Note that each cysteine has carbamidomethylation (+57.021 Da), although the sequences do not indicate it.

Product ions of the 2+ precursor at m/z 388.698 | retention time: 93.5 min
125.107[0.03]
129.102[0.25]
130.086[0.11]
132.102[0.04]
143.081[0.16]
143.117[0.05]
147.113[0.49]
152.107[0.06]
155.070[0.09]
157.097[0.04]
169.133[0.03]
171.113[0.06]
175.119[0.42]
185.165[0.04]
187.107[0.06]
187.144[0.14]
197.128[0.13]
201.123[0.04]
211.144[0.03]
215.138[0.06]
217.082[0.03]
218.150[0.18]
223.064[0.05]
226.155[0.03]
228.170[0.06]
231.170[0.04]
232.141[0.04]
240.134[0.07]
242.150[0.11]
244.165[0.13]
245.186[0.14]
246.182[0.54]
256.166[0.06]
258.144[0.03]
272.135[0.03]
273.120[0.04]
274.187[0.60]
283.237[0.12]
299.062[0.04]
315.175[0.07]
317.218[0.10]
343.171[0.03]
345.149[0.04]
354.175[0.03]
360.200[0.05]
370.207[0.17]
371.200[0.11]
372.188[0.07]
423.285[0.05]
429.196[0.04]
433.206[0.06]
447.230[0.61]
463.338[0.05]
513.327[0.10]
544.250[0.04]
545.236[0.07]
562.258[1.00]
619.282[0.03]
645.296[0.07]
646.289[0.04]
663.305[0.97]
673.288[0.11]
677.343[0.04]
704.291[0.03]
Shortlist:
1. LTDSQGR, almost certain
Bonds covered: 6 of 6; Observed mass: 775.381 Da; Residues whose order the peaks leave open: none
Marked peaks: {"y1": 175.119, "a2": 187.144, "b2-18": 197.128, "b2": 215.138, "int TD": 217.082, "y2": 232.141, "y5-17^2": 273.120, "y3-17": 343.171, "y3": 360.200, "y4": 447.230, "y5-18": 544.250, "y5-17": 545.236, "y5": 562.258, "y6-18": 645.296, "y6": 663.305}

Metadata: Derived from Schaalia odontolytica. Cells grown 24 h in BHI; SDS boiling, freeze-thaw and washes to purify cell walls; mutanolysin release of cell wall proteins; FASP trypsin digestion; C18 cleanup; nanoLC-MS/MS on Orbitrap Fusion. Conditions of this sample: material: cell wall; medium: brain heart infusion (BHI) broth; time: 24 h growth; extract: mutanolysin-released cell wall proteins. Proteins were proteolysed with trypsin. The data come from Orbitrap Fusion.